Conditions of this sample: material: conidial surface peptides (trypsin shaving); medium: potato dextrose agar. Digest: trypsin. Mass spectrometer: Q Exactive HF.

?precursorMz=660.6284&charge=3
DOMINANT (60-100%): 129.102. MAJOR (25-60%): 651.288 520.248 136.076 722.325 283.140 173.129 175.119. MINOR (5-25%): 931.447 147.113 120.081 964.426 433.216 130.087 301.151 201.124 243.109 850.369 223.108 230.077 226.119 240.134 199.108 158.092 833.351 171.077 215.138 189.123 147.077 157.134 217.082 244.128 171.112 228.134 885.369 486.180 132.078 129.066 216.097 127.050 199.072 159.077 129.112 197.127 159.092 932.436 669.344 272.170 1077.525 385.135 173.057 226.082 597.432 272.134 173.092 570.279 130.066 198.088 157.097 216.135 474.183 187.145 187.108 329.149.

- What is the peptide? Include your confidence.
  GDGVTDDTAAINQAMSSGNR
P(correct): 99%

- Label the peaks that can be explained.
  * 651.288 = y6
* 520.248 = y5
* 722.325 = y7
* 175.119 = y1
* 964.426 = y9
* 433.216 = y4
* 301.151 = a4
* 230.077 = b3
* 226.119 = TAA-H2O internal
* 158.092 = y1-NH3
* 833.351 = y8-NH3
* 244.128 = TAA internal
* 885.369 = b10-H2O
* 129.112 = Imm-R
* 1077.525 = y10
* 173.057 = b2
* 272.134 = y2-NH3
* 329.149 = b4

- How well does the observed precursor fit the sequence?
  Calculated m/z: 660.6290; error: -0.8 ppm.

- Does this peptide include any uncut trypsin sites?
  No.